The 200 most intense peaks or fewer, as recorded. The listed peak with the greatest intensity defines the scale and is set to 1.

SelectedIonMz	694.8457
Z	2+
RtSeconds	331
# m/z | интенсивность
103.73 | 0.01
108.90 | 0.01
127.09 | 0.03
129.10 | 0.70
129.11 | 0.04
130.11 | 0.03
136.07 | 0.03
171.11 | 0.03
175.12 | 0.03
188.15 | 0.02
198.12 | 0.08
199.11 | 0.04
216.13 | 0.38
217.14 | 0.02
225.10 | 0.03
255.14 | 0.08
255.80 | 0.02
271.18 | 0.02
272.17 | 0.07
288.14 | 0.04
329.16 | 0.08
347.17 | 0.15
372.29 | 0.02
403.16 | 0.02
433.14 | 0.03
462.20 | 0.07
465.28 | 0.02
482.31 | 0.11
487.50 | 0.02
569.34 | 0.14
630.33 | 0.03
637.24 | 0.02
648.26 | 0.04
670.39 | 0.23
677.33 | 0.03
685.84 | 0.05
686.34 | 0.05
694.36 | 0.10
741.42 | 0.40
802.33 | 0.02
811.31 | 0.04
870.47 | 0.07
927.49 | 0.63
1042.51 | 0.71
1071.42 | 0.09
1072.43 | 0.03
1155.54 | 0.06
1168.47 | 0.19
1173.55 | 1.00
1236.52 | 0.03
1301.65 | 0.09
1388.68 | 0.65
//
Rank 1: SKMDGEATSPLPR (confident, 99%)
PTMs: none | Molecular formula: C57H97N17O21S | Calculated mass: 1387.6766 Da | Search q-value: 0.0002 | Measured neutral mass: 1387.677 Da | Order taken from the database: P10-L11
Explained peaks: 175.12 -> y1, 272.17 -> y2, 482.31 -> y4, 569.34 -> y5, 670.39 -> y6, 741.42 -> y7, 870.47 -> y8, 927.49 -> y9, 1042.51 -> y10, 1173.55 -> y11, 1301.65 -> y12, 216.13 -> b2, 347.17 -> b3, 462.20 -> b4, 648.26 -> b6, 255.14 -> y2-NH3, 465.28 -> y4-NH3, 1155.54 -> y11-H2O, 198.12 -> b2-H2O, 199.11 -> b2-NH3, 329.16 -> b3-H2O, 685.84 -> prec-H2O²⁺, 1388.68 -> prec, 433.14 -> MDGE internal, 129.11 -> imm. R, 217.14 -> b2 13C

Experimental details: The digest was prepared with trypsin. Acquisition was done on Orbitrap Fusion Lumos.